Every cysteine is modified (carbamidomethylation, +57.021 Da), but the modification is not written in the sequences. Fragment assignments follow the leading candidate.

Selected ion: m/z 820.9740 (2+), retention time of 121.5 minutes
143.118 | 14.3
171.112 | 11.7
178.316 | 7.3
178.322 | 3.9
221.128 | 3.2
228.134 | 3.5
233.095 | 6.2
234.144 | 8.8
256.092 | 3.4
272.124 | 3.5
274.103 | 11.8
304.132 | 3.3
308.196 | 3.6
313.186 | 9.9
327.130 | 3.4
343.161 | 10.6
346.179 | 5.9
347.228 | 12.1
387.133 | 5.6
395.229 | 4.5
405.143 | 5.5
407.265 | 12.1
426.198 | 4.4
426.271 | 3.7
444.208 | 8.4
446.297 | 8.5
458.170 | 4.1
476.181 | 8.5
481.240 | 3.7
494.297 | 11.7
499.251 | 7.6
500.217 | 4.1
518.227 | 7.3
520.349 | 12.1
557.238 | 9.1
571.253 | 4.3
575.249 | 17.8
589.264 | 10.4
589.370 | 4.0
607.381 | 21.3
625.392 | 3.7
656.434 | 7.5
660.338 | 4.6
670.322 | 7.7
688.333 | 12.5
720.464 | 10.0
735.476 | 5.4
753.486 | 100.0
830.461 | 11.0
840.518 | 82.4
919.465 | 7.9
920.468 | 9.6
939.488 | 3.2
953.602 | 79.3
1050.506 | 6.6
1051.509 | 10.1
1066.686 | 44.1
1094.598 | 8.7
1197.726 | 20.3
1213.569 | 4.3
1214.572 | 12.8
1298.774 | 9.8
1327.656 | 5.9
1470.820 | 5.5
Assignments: {"y2": 234.144, "y3": 347.228, "y4": 446.297, "y6": 656.434, "y7": 753.486, "y8": 840.518, "y9": 953.602, "y10": 1066.686, "y11": 1197.726, "y12": 1298.774, "y14": 1470.820, "b2": 171.112, "b3": 228.134, "b4": 343.161, "b5": 444.208, "b6": 575.249, "b7": 688.333, "y7-H2O": 735.476, "b5-H2O": 426.198, "b6-H2O": 557.238, "b7-H2O": 670.322, "a2": 143.118, "a7": 660.338, "internal TM": 233.095, "internal GDT-H2O": 256.092, "internal VGD": 272.124, "internal GDT": 274.103, "internal PPL": 308.196, "internal TMI": 346.179, "internal ISPP": 395.229, "internal GDTM": 405.143, "internal PPLV": 407.265, "internal PPLVI": 520.349, "internal PPLVIS": 607.381}
Proposed peptides:
* AVGDTMIISPPLVISK [90%]
PTMs: none; Theoretical neutral mass: 1639.9219 Da; Share of listed intensity explained: 74%; Bond coverage: 12 of 15; Order taken from the database: A1-V2, P11-L12, S15-K16

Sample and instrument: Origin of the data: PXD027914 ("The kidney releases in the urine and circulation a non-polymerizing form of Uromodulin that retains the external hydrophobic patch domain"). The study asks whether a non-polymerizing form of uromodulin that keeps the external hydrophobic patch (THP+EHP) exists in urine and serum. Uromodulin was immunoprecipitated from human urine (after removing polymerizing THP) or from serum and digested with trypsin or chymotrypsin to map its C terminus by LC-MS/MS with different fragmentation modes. Recorded for this sample: organism: Homo sapiens; method: Orbitrap Fusion Lumos, trypsin digest, EThcD. Proteins were subjected to digestion with trypsin. Fragment ions were generated by HCD.